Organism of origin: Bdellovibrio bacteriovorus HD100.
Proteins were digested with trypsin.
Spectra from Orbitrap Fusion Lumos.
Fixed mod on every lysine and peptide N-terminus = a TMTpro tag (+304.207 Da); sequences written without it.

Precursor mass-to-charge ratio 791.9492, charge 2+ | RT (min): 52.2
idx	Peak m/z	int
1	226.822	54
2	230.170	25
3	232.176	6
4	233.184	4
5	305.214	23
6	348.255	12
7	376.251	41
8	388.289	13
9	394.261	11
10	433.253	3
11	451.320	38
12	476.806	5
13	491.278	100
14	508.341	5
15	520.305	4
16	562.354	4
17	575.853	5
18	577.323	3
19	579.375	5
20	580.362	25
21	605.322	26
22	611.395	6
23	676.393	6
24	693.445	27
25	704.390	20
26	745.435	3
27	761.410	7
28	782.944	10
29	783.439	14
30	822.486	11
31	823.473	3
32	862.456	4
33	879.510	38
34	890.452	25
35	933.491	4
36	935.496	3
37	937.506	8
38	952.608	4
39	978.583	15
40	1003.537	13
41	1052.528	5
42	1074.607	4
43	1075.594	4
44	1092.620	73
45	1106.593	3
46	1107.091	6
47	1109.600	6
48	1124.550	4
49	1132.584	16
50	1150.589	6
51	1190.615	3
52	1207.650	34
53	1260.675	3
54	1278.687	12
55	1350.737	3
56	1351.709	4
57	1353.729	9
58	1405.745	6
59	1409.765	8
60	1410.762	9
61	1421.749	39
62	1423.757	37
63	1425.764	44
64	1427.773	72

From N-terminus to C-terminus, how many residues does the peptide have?
A total of 9 residues.

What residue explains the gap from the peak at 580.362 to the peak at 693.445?
The observed gap, 113.083, agrees with the residue mass of leucine or isoleucine (L/I), 113.084.

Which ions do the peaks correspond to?
451.32,y1+ +K
580.36,y2+ +E
693.45,y3+ +L
1092.62,y7+
1207.65,y8+ +D
376.25,b1+ +A
491.28,b2+ +D
890.45,b6+
1003.54,b7+ +L
1132.58,b8+ +E
562.35,y2-H2O+
1074.61,y7-H2O+
1075.59,y7-NH3+
1190.62,y8-NH3+
348.26,a1+
862.46,a6+
782.94,prec-H2O++
783.44,prec-NH3++
305.21,cleaved tag

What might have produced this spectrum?
ADEGVNLEK
Certainty: strong

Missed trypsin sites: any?
Zero missed sites.

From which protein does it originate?
Energy transducer TonB (AZI86_07500, A0A150WR26), residues 107 to 115.

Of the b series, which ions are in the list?
b1, b2, b6, b7 and b8.

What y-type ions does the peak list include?
y1, y2, y3, y7 and y8.